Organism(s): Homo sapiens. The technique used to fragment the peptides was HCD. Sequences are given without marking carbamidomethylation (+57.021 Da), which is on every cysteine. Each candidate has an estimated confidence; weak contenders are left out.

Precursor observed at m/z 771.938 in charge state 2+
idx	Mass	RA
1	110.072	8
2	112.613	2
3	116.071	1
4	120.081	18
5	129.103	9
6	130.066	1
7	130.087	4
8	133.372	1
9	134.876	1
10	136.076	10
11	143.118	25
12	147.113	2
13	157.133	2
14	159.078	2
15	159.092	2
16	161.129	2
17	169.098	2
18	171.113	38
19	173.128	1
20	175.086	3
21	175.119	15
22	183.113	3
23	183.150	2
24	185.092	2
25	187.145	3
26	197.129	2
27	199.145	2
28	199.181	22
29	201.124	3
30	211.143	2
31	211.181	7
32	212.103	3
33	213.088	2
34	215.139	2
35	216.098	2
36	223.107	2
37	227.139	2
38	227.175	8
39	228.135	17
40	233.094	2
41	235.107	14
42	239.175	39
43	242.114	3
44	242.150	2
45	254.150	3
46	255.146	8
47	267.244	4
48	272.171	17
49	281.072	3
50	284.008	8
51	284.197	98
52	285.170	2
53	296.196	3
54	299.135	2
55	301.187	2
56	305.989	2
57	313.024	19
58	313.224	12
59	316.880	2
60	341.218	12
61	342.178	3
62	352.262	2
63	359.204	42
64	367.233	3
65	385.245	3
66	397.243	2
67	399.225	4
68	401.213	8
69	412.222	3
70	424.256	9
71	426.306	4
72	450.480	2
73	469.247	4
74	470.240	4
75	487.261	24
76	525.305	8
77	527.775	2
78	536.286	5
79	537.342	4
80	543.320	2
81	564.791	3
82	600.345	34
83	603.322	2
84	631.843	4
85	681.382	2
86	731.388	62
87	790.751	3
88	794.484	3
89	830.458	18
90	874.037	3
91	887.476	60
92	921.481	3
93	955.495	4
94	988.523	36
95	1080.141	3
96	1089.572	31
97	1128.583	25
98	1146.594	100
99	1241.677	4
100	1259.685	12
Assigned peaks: 143.118 -> a2, 159.078 -> internal GT, 171.113 -> b2, 175.119 -> y1, 185.092 -> internal SP, 199.181 -> internal LL-CO, 216.098 -> internal QS, 227.175 -> internal LL, 242.150 -> internal LQ, 255.146 -> y2-NH3, 272.171 -> y2, 284.197 -> b3, 342.178 -> y3-NH3, 359.204 -> y3, 385.245 -> internal LIGT, 469.247 -> y4-H2O, 470.240 -> y4-NH3, 487.261 -> y4, 536.286 -> y10-H2O²⁺, 537.342 -> b6-H2O, 564.791 -> y11-H2O²⁺, 600.345 -> y5, 731.388 -> y6, 794.484 -> b9-H2O, 830.458 -> y7, 887.476 -> y8, 988.523 -> y9, 1089.572 -> y10, 1128.583 -> y11-H2O, 1146.594 -> y11, 1241.677 -> y12-H2O, 1259.685 -> y12
Sequences that fit: {"GLLIGTTGVMLQSPR": "99%"}
Species: Homo sapiens | Neutral mass: 1541.861 Da | Stretches of unproven order: G1-L2